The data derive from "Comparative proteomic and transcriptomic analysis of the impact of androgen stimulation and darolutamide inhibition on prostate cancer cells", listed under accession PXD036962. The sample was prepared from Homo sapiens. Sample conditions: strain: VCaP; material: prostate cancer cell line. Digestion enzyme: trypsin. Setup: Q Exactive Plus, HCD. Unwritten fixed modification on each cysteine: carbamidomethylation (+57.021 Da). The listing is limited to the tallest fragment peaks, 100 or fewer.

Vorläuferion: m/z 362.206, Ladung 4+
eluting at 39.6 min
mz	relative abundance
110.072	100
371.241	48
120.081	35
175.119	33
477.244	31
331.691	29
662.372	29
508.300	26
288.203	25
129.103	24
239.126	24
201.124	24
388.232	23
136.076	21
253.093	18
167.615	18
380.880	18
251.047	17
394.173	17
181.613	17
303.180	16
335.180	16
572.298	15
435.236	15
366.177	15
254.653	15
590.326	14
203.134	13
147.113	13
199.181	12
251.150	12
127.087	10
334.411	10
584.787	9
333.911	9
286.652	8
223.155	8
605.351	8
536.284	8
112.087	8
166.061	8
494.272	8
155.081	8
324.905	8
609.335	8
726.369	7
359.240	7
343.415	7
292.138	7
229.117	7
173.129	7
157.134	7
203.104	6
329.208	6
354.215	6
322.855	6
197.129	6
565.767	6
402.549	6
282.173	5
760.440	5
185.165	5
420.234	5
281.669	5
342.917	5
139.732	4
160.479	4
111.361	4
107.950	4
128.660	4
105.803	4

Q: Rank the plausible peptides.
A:
1. KLHDLLGPHM[Oxidation]LR (prob. 99%)

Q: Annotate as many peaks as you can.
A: 110.072 (immonium H), 112.087 (immonium R-NH3), 127.087 (b3^3), 175.119 (y1), 181.613 (b3-NH3^2), 239.126 (b4-NH3^2), 254.653 (y4-CH4SO^2), 286.652 (y4^2), 288.203 (y2), 303.180 (y5-CH4SO^2), 335.180 (y5^2), 366.177 (int(LHD)), 371.241 (y3-CH4SO), 388.232 (y7-CH4SO^2), 420.234 (y7^2), 435.236 (y3), 477.244 (b4-NH3), 494.272 (b4), 508.300 (y4-CH4SO), 572.298 (y4), 590.326 (b5-NH3), 605.351 (y5-CH4SO), 662.372 (y6-CH4SO), 726.369 (y6), 760.440 (b7-NH3)

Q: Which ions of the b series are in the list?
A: b3 and b4.

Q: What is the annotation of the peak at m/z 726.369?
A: The ion y6 gives the peak at m/z 726.369; it corresponds to the last 6 residues (GPHMLR), charge 1+.